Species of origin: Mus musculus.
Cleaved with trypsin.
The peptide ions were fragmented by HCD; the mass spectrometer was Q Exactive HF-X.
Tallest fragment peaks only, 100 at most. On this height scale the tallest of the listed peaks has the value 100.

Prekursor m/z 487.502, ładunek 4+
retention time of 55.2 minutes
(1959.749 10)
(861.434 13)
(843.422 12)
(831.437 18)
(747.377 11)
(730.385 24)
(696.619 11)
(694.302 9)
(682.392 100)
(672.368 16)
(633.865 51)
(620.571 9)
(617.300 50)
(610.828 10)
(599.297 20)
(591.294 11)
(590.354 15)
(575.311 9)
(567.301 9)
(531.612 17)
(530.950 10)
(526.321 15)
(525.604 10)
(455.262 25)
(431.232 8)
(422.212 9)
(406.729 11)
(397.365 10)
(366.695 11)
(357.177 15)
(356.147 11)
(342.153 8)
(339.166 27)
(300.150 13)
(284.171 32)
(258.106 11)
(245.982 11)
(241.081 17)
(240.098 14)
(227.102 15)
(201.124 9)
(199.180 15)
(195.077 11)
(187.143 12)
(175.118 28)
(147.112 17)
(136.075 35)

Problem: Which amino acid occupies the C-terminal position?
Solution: Lysine (K).

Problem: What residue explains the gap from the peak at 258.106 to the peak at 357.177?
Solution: Between the peaks lies a gap of 99.071, matching valine (V), for which the residue mass is 99.068.

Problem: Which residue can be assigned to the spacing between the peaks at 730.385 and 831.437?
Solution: It works out to 101.052, which fits threonine (T) (residue mass 101.048).

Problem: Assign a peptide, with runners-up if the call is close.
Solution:
1. QEVPEEKYLTLEGFHK 0.99

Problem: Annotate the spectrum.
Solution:
136.075 → immonium Y
147.112 → y(1)
240.098 → b(2)-H2O
241.081 → b(2)-NH3
258.106 → b(2)
284.171 → y(2)
300.150 → y(5)-H2O^2+
339.166 → b(3)-H2O
342.153 → internal GFH
357.177 → b(3)
431.232 → y(3)
530.950 → y(13)^3+
599.297 → y(5)-H2O
617.300 → y(5)
694.302 → b(6)-H2O
730.385 → y(6)
747.377 → y(12)^2+
831.437 → y(7)

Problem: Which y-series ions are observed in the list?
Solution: y1, y2, y3, y5, y6, y7, y12 and y13.

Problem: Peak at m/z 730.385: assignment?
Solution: mz=730.385; ion=y(6); description=the last 6 residues (LEGFHK), charge 1+

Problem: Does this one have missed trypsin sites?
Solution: 1, on the C-terminal side of K7.